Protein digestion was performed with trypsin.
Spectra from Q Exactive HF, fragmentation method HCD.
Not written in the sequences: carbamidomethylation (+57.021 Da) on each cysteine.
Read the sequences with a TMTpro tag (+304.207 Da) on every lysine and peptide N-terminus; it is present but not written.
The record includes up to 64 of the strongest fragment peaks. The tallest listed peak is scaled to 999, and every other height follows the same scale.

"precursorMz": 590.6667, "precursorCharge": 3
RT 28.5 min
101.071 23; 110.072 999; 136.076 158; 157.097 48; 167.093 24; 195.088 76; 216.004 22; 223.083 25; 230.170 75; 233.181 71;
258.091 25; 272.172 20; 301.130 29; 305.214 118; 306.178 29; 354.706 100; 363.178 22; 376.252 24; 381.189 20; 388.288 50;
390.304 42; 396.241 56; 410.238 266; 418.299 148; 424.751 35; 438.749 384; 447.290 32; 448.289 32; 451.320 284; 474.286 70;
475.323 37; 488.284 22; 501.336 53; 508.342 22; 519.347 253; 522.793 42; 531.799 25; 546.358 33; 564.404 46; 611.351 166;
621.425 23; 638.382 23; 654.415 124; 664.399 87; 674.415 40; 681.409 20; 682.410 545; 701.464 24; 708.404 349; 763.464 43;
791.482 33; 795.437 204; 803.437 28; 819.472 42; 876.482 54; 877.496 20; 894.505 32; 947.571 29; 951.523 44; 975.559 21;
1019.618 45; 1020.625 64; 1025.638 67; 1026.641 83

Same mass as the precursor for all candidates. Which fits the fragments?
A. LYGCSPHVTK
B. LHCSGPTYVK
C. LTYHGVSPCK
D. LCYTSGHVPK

Option C, LTYHGVSPCK.

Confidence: 99%
What each peak is: 110.072 [immonium H] | 682.410 [b3] | 438.749 [b5++] | 708.404 [y3] | 451.320 [y1] | 410.238 [b4++] | 519.347 [b2] | 795.437 [y4] | 611.351 [y2] | 136.076 [immonium Y] | 418.299 [b1] | 654.415 [a3] | 305.214 [whole tag] | 354.706 [y3++] | 664.399 [b3-H2O] | 195.088 [int(HG)] | 501.336 [b2-H2O] | 157.097 [int(GV)] | 951.523 [y6] | 390.304 [a1] | 522.793 [b7-H2O++] | 819.472 [b4] | 894.505 [y5] | 301.130 [int(YH)] | 306.178 [y2++] | 947.571 [a6] | 258.091 [int(PC)] | 531.799 [b7++] | 167.093 [int(HG-CO)] | 488.284 [b6++] | 975.559 [b6] | 381.189 [int(HGVS)]